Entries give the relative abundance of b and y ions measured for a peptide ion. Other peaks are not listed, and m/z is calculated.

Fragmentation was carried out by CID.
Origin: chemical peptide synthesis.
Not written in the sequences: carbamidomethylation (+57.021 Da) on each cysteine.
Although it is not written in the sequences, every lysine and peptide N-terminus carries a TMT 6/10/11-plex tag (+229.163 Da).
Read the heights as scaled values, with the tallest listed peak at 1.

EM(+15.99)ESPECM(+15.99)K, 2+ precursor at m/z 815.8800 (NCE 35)
359.213/0.500 [b1]
376.276/0.500 [y1]
635.291/0.500 [b3]
683.342/0.500 [y3]
722.323/1.000 [b4]
909.437/0.500 [y5]
948.418/0.500 [b6]
996.469/1.000 [y6]

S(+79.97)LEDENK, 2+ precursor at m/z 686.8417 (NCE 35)
367.698/0.020 [y4++]
376.276/0.450 [y1]
397.169/0.200 [b1]
432.219/0.030 [y5++]
488.761/0.050 [y6++]
490.319/0.430 [y2]
510.253/0.060 [b2]
619.361/1.000 [y3]
639.295/0.680 [b3]
734.388/0.340 [y4]
754.322/0.440 [b4]
863.431/0.190 [y5]
883.365/0.150 [b5]
976.515/0.340 [y6]
997.408/0.100 [b6]

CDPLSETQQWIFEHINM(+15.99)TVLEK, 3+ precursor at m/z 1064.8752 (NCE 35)
359.239/0.020 [y4++]
376.276/0.150 [y1]
390.201/0.010 [b1]
505.228/0.280 [b2]
540.302/0.020 [y7++]
596.844/0.020 [y8++]
602.281/0.040 [b3]
618.402/0.130 [y3]
665.374/0.080 [y9++]
715.365/0.090 [b4]
717.471/0.080 [y4]
729.895/0.050 [y10++]
802.397/0.070 [b5]
803.429/0.070 [y11++]
818.518/0.150 [y5]
859.971/0.030 [y12++]
931.439/0.150 [b6]
953.011/0.040 [y13++]
965.554/0.060 [y6]
1000.972/0.350 [b14++]
1017.040/0.150 [y14++]
1032.487/1.000 [b7]
1079.597/0.100 [y7]
1081.069/0.050 [y15++]
1114.536/0.140 [b16++]
1131.593/0.050 [y16++]
1160.546/0.170 [b8]
1188.053/0.040 [b17++]
1192.681/0.080 [y8]
1196.114/0.040 [y17++]
1238.577/0.030 [b18++]
1239.630/0.040 [y18++]
1288.112/0.050 [b19++]
1288.604/0.130 [b9]
1296.172/0.040 [y19++]
1329.740/0.080 [y9]
1344.654/0.370 [b20++]
1402.212/0.030 [y21++]
1409.175/0.060 [b21++]
1458.782/0.050 [y10]
1474.683/0.080 [b10]
1587.767/0.100 [b11]
1605.851/0.050 [y11]
1718.935/0.010 [y12]
1734.836/0.050 [b12]
1863.878/0.060 [b13]

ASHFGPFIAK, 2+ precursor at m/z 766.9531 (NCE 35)
301.207/0.170 [b1]
376.276/0.380 [y1]
388.239/0.160 [b2]
402.763/0.020 [y5++]
447.313/0.360 [y2]
487.258/0.040 [b7++]
504.808/0.030 [y7++]
525.298/0.470 [b3]
543.800/0.050 [b8++]
560.397/0.150 [y3]
573.337/0.070 [y8++]
579.319/0.070 [b9++]
616.853/0.070 [y9++]
672.367/0.550 [b4]
707.465/0.080 [y4]
729.388/0.450 [b5]
804.518/0.440 [y5]
826.441/0.030 [b6]
861.540/1.000 [y6]
973.509/0.090 [b7]
1008.608/0.630 [y7]
1086.593/0.280 [b8]
1145.667/0.220 [y8]
1157.630/0.260 [b9]
1232.699/0.190 [y9]

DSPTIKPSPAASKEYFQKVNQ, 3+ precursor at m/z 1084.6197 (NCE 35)
345.197/0.278 [b1]
432.229/0.167 [b2]
550.839/0.222 [b6++]
630.330/0.167 [b4]
642.843/0.056 [y8++]
642.882/0.056 [b8++]
717.446/0.278 [y4]
726.927/0.167 [b10++]
743.414/0.278 [b5]
762.445/0.111 [b11++]
805.961/0.056 [b12++]
821.472/0.167 [y9++]
845.504/0.222 [y5]
864.988/0.111 [y10++]
900.506/0.222 [y11++]
984.551/1.000 [y13++]
992.573/0.389 [y6]
1028.067/0.333 [y14++]
1049.112/0.722 [b14++]
1076.594/0.111 [y15++]
1100.672/0.500 [b6]
1130.643/0.222 [b15++]
1155.636/0.444 [y7]
1197.724/0.056 [b7]
1204.177/0.167 [b16++]
1255.223/0.833 [y16++]
1268.207/0.222 [b17++]
1284.679/0.389 [y8]
1311.765/0.167 [y17++]
1362.289/0.056 [y18++]
1381.809/0.111 [b9]
1410.815/0.666 [y19++]
1446.836/0.167 [b18++]
1452.846/0.111 [b10]
1454.331/0.722 [y20++]
1496.370/0.056 [b19++]
1523.883/0.111 [b11]
1728.969/0.056 [y10]
1800.006/0.056 [y11]
1968.095/0.111 [y13]

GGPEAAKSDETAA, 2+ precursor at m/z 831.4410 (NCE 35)
287.192/0.010 [b1]
344.213/0.030 [b2]
535.324/0.090 [b7++]
570.308/0.110 [b4]
578.840/0.050 [b8++]
636.353/1.000 [b9++]
641.346/0.060 [b5]
659.838/0.080 [y11++]
688.349/0.010 [y12++]
700.875/0.310 [b10++]
712.383/0.050 [b6]
751.399/0.260 [b11++]
786.917/0.300 [b12++]
950.499/0.060 [y7]
1021.536/0.060 [y8]
1069.641/0.010 [b7]
1092.573/0.100 [y9]
1318.669/0.040 [y11]
1375.690/0.040 [y12]

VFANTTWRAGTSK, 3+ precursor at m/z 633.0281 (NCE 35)
188.642/0.016 [y1++]
329.239/0.159 [b1]
376.276/0.095 [y1]
424.761/0.016 [y6++]
463.308/0.095 [y2]
476.307/0.095 [b2]
517.801/0.079 [y7++]
547.344/0.079 [b3]
564.355/0.095 [y3]
568.325/0.048 [y8++]
603.335/0.365 [b8++]
618.849/0.778 [y9++]
621.377/0.317 [y4]
661.387/0.063 [b4]
667.364/0.048 [b10++]
675.870/0.143 [y10++]
692.414/0.349 [y5]
711.389/0.111 [y11++]
717.888/0.048 [b11++]
761.404/0.048 [b12++]
762.435/0.127 [b5]
784.923/1.000 [y12++]
848.515/0.063 [y6]
863.482/0.222 [b6]
1049.562/0.032 [b7]

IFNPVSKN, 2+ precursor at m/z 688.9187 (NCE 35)
343.254/0.528 [b1]
387.240/0.028 [y5++]
490.319/0.444 [y2]
577.351/0.278 [y3]
604.366/0.806 [b3]
622.892/1.000 [b7++]
676.419/0.083 [y4]
701.418/0.056 [b4]
773.472/0.750 [y5]
800.487/0.194 [b5]
887.515/0.444 [y6]
1034.583/0.722 [y7]

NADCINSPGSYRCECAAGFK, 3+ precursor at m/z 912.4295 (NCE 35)
344.213/0.070 [b1]
376.276/0.090 [y1]
415.250/0.060 [b2]
523.344/0.040 [y2]
530.277/0.450 [b3]
580.366/0.150 [y3]
651.403/0.120 [y4]
664.326/0.030 [y9++]
690.308/0.120 [b4]
722.440/0.060 [y5]
745.858/0.040 [y10++]
782.872/0.070 [b12++]
789.374/0.030 [y11++]
803.392/0.100 [b5]
817.884/0.040 [y12++]
862.888/0.050 [b13++]
866.411/0.330 [y13++]
882.471/0.400 [y6]
917.435/0.070 [b6]
927.409/0.080 [b14++]
966.948/0.220 [y15++]
1004.467/0.150 [b7]
1007.424/0.050 [b15++]
1011.513/0.050 [y7]
1023.490/0.100 [y16++]
1042.943/0.060 [b16++]
1078.461/0.080 [b17++]
1101.520/0.010 [b8]
1103.506/1.000 [y17++]
1106.972/0.080 [b18++]
1158.541/0.020 [b9]
1161.019/0.150 [y18++]
1171.544/0.100 [y8]
1180.506/0.090 [b19++]
1196.538/0.170 [y19++]
1245.573/0.060 [b10]
1408.636/0.010 [b11]
1577.740/0.010 [y11]
1731.814/0.030 [y13]

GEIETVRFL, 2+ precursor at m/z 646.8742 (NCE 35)
279.170/0.060 [y2]
287.192/0.060 [b1]
416.234/0.300 [b2]
435.271/0.040 [y3]
503.782/0.010 [y8++]
507.793/1.000 [b7++]
529.318/0.200 [b3]
534.340/0.080 [y4]
581.327/0.350 [b8++]
635.388/0.330 [y5]
658.361/0.420 [b4]
759.409/0.290 [b5]
764.430/0.120 [y6]
858.477/0.190 [b6]
877.514/0.250 [y7]
1006.557/0.050 [y8]

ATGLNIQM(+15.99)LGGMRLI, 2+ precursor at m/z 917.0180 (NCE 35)
646.370/0.500 [y6]
686.403/1.000 [b5]
794.929/0.500 [b13++]
799.488/0.500 [b6]
851.471/0.500 [b14++]
927.546/0.500 [b7]

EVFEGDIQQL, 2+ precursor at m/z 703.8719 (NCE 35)
260.160/0.172 [y2]
359.213/0.062 [b1]
388.219/0.172 [y3]
458.281/0.187 [b2]
501.303/0.062 [y4]
605.350/0.219 [b3]
616.330/0.016 [y5]
673.352/0.172 [y6]
734.392/0.203 [b4]
791.414/0.031 [b5]
802.394/0.094 [y7]
906.441/0.422 [b6]
949.463/0.094 [y8]
1019.525/1.000 [b7]
1048.531/0.016 [y9]
1147.583/0.609 [b8]

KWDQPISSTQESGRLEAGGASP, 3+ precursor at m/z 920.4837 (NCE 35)
444.771/1.000 [b3++]
508.800/0.227 [b4++]
557.326/0.182 [b5++]
587.428/0.091 [b1]
613.869/0.364 [b6++]
657.385/0.182 [b7++]
701.346/0.091 [y8]
751.424/0.136 [b9++]
773.507/0.091 [b2]
815.454/0.273 [b10++]
823.903/0.136 [y17++]
857.448/0.273 [y9]
872.429/0.182 [y18++]
879.975/0.364 [b11++]
888.534/0.728 [b3]
1001.501/0.182 [y11]
1016.593/0.227 [b4]
1030.052/0.136 [b14++]
1087.011/0.136 [y21++]
1130.544/0.091 [y12]
1151.116/0.454 [b16++]
1186.634/0.318 [b17++]
1215.145/0.136 [b18++]
1226.730/0.045 [b6]
1243.656/0.227 [b19++]
1258.602/0.091 [y13]
1279.174/0.773 [b20++]
1313.762/0.273 [b7]
1322.690/0.500 [b21++]
1359.650/0.045 [y14]
1446.682/0.045 [y15]
1533.714/0.136 [y16]
1743.851/0.045 [y18]
1871.909/0.091 [y19]

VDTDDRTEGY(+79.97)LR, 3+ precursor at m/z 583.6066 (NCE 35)
329.239/0.010 [b1]
444.266/0.090 [b2]
466.238/0.030 [b6++]
487.726/0.120 [y7++]
516.762/0.010 [b7++]
545.313/1.000 [b3]
588.254/0.020 [y4]
609.794/0.010 [b9++]
653.277/0.120 [y10++]
660.340/0.530 [b4]
710.791/0.010 [y11++]
731.308/0.040 [b10++]
775.367/0.060 [b5]
787.850/0.040 [b11++]
818.344/0.030 [y6]